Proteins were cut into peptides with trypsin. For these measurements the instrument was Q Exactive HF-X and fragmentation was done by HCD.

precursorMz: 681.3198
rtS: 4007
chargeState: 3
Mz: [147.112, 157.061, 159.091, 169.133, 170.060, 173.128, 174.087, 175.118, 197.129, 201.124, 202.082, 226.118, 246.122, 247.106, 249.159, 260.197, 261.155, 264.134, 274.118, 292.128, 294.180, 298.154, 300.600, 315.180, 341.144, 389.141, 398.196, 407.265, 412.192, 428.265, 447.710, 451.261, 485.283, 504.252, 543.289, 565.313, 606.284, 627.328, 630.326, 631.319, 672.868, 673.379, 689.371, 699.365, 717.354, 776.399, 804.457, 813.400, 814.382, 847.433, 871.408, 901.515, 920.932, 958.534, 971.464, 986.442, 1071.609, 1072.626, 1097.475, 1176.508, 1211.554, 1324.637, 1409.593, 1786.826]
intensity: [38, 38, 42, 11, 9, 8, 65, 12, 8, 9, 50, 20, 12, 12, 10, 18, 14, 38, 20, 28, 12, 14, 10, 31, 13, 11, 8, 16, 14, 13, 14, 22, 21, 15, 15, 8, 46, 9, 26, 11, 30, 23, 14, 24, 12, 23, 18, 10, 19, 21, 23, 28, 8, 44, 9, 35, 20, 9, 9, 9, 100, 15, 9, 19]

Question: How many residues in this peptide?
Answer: Residue count: 17.

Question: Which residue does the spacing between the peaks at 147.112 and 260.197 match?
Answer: The residue mass of leucine or isoleucine (L/I) is 113.084, which matches the gap of 113.085.

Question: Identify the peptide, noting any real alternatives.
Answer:
1. NSSDWKIPQDGDYEFLK, 0.99

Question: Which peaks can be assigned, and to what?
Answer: 1211.554: y10 | 174.087: a2 | 202.082: b2 | 606.284: y10²⁺ | 159.091: immonium W | 147.112: y1 | 986.442: y8 | 699.365: y5 | 871.408: y7 | 814.382: b7-NH3 | 260.197: y2 | 407.265: y3 | 1324.637: y11 | 543.289: int(DWKI) | 428.265: int(WKI) | 341.144: int(PQD) | 389.141: int(SDW) | 1097.475: y9-NH3 | 920.932: y15²⁺

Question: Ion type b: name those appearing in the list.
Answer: b2.

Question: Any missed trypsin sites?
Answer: 1 in total, after K6.